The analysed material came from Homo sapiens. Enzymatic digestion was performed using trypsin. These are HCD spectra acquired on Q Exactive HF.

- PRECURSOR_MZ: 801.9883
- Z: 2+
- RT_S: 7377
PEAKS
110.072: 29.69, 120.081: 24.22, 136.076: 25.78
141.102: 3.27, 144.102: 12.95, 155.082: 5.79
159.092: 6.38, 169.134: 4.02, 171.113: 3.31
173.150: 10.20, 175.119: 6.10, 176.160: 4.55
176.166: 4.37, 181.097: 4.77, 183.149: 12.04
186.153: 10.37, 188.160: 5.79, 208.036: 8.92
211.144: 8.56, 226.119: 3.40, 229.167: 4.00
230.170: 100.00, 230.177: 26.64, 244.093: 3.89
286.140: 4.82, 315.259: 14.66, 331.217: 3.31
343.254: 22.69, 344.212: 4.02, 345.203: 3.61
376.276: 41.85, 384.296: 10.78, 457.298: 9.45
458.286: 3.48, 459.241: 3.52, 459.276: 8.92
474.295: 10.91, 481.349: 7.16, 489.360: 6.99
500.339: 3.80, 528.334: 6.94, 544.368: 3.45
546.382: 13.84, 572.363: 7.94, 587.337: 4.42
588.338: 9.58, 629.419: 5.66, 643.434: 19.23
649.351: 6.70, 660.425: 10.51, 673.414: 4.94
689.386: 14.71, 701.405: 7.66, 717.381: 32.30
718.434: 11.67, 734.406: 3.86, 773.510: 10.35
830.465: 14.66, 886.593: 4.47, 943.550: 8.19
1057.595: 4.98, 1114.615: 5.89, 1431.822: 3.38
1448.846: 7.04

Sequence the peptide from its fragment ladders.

The uncharged mass of the precursor at m/z 801.9883 (2+) is 1601.962 Da.

Reading the y ions from the C-terminus, with water plus a proton (19.018) as the start:
y1 376.276: +357.258 = K(+229.16)
y2 489.360: +113.084 = L/I
y3 546.382: +57.022 = G
y4 660.425: +114.043 = N
y5 773.510: +113.085 = L/I
y6 886.593: +113.083 = L/I
Final y -> MH+: 716.38 = a stretch that the mass alone does not identify

Stepping through the b ions from the N-terminus, beginning from a proton (1.007):
b1 343.254: +342.247 = L/I with the terminal +229.16
b2 474.295: +131.041 = M
b3 588.338: +114.043 = N
b4 717.381: +129.043 = E
b5 830.465: +113.084 = L/I
b6 943.550: +113.085 = L/I
b7 1057.595: +114.045 = N
b8 1114.615: +57.020 = G
Gap from the last b ion to MH+ - H2O: 470.34 = maybe K(+229.16) + L/I; order not shown

This spectrum was matched to (tmt)-LMNEILNGIK(tmt), which has a computed mass of 1601.958 Da. These steps cannot tell L from I.

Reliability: near certain, 99%
Annotated peaks: 230.170 whole tag, 315.259 a1, 343.254 b1, 376.276 y1, 474.295 b2, 489.360 y2, 546.382 y3, 588.338 b3, 660.425 y4, 689.386 a4, 717.381 b4, 773.510 y5, 830.465 b5, 886.593 y6, 943.550 b6, 1057.595 b7, 1114.615 b8